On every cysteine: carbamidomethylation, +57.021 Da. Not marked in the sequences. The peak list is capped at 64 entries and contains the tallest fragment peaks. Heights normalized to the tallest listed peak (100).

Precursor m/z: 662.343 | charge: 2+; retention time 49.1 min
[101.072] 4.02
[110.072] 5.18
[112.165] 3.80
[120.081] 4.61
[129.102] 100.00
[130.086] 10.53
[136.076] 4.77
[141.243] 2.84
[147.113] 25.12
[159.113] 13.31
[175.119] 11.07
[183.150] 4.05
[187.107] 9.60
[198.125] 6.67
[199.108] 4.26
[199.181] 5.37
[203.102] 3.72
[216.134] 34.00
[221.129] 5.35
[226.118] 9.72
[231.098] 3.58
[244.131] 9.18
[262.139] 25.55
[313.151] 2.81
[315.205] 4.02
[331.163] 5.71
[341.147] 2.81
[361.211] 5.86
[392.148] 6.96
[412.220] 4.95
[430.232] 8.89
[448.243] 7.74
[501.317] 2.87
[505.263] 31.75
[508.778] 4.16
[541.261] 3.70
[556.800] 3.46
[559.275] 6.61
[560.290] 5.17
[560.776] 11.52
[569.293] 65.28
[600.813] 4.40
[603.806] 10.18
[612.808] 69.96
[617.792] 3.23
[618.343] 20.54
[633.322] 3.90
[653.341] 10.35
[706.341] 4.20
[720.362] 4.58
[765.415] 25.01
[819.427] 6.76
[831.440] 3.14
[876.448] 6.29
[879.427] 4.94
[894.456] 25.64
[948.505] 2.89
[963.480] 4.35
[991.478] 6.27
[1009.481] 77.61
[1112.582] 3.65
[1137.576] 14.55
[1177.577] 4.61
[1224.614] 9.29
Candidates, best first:
* VSKDEFLGSVDK [almost certain, 99%]
Modifications: none | Molecular formula: C58H94N14O21 | Bond coverage: 11 of 11 | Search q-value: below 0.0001 | Protein match: EF-hand domain-containing protein (Mp_5g20600, A0AAF6BKG3) | Position in protein: 117-128 | Species: Marchantia polymorpha
Annotation: 120.081 [Imm-F]; 129.102 [y(1)-H2O]; 130.086 [y(1)-NH3]; 147.113 [y(1)]; 159.113 [a(2)]; 187.107 [b(2)]; 198.125 [SK-H2O internal]; 216.134 [SK internal]; 244.131 [y(2)-H2O]; 262.139 [y(2)]; 313.151 [SKD-H2O internal]; 315.205 [b(3)]; 331.163 [SKD internal]; 361.211 [y(3)]; 392.148 [DEF internal]; 412.220 [b(4)-H2O]; 430.232 [b(4)]; 448.243 [y(4)]; 505.263 [y(5)]; 541.261 [b(5)-H2O]; 559.275 [b(5)]; 560.290 [y(10)-H2O²⁺]; 560.776 [y(10)-NH3²⁺]; 569.293 [y(10)²⁺]; 603.806 [y(11)-H2O²⁺]; 612.808 [y(11)²⁺]; 618.343 [y(6)]; 653.341 [parent-H2O²⁺]; 706.341 [b(6)]; 765.415 [y(7)]; 819.427 [b(7)]; 876.448 [b(8)]; 894.456 [y(8)]; 963.480 [b(9)]; 991.478 [y(9)-H2O]; 1009.481 [y(9)]; 1137.576 [y(10)]; 1177.577 [b(11)]; 1224.614 [y(11)]

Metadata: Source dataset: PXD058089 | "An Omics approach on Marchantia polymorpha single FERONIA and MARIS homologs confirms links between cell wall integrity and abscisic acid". Sample origin: Marchantia polymorpha. Recorded for this sample: run type: fraction series; material: thallus with rhizoids; pooled conditions: Tak-1, Tak-2, Mpfer-1, Mpmri-1; extract: strong cation exchange fractionation; fraction: SCX fraction 8. Digest: trypsin. Instrument: Q Exactive Plus, HCD.